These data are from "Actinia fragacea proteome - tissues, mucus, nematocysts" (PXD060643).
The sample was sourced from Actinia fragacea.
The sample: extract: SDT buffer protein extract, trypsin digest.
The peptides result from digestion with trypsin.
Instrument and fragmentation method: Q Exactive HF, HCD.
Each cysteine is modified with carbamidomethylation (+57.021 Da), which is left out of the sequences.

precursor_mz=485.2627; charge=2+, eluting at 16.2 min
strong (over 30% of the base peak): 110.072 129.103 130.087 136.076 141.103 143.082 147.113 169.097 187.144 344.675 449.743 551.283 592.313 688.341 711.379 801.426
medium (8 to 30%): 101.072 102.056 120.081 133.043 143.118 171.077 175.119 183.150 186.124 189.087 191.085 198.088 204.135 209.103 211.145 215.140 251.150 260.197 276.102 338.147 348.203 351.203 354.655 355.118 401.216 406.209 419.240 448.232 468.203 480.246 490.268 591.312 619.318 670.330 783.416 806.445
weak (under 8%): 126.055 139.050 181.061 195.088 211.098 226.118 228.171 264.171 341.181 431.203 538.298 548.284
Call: APLHAEFGK
Match probability: 0.99
Modified residues: none; Calculated mass: 968.5080 Da; Mass error: +3.0 ppm; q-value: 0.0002; Order not fixed by the main ion series: none
Identified fragments: {"129.103": "y1-18", "147.113": "y1", "688.341": "y6", "110.072": "Imm-H", "141.103": "a2", "169.097": "b2", "344.675": "y6(2+)", "130.087": "y1-17", "449.743": "y8(2+)", "551.283": "y5", "801.426": "y7", "183.150": "internal PL-28", "120.081": "Imm-F", "102.056": "Imm-E", "351.203": "y3", "204.135": "y2", "670.330": "y6-18", "186.124": "y2-18", "209.103": "internal HA", "251.150": "internal LH", "211.145": "internal PL", "480.246": "y4", "783.416": "y7-18", "401.216": "y7(2+)", "338.147": "internal HAE", "419.240": "b4", "619.318": "b6", "348.203": "internal PLH", "548.284": "internal PLHAE", "264.171": "b3-18"}